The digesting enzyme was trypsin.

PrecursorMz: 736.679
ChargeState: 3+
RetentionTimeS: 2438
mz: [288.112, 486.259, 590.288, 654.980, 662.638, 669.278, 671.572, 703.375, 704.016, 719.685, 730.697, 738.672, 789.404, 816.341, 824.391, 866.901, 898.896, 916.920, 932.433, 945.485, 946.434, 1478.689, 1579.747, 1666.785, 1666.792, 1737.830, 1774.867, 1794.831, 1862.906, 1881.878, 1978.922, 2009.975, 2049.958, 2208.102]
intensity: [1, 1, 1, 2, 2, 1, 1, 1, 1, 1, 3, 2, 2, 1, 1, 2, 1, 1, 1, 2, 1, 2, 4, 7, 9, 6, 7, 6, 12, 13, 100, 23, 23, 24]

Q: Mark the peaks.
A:
1978.922 → y19
2049.958 → y20
1881.878 → y18
1666.792 → y15
1774.867 → b18
1794.831 → y17
1737.830 → y16
1579.747 → y14
1478.689 → y13
945.485 → y8
590.288 → y5
703.375 → y6
932.433 → y18-H2O²⁺

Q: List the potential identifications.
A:
#1 GTAPSGASTGEFEALELRDGDK (99%)

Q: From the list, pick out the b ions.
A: b18.

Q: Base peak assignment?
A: You are looking at y19 at m/z 1978.922, which corresponds to the last 19 residues (PSGASTGEFEALELRDGDK), charge 1+.

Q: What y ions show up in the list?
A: y5, y6, y8, y13, y14, y15, y16, y17, y18, y19 and y20.

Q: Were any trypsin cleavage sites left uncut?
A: 1: after R18.